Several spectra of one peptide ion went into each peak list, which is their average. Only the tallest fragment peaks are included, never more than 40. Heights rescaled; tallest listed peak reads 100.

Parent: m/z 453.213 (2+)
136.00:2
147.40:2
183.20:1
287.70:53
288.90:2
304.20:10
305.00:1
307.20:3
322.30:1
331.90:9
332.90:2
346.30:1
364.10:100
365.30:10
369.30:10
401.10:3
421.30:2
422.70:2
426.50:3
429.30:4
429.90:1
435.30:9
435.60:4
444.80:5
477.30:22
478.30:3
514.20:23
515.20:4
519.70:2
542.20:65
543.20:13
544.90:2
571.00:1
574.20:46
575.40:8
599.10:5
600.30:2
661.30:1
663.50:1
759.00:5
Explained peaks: y3 at 364.10 | b5 at 542.20 | y5^2 at 287.70 | y5 at 574.20 | a5 at 514.20 | y4 at 477.30 | b5 iso1 at 543.20 | y3 iso1 at 365.30 | y6^2 at 369.30 | a3 at 304.20 | b3 at 331.90 | b6 at 599.10 | b4 at 429.30 | y2 at 307.20 | y4 iso1 at 478.30 | a4 at 401.10 | imm. Y at 136.00
Possible sequences:
1) Q(-17.03)GYPIGC(+57.02)K | 99%
Elemental formula: C40H60N10O12S; Theoretical neutral mass: 904.4113 Da; Bonds covered: 5 of 7; Residues whose order the peaks leave open: Q1-G2, C7-K8

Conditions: Species sampled: Escherichia coli. Ions fragmented via CID. Fragment tolerance: 0.5 m/z.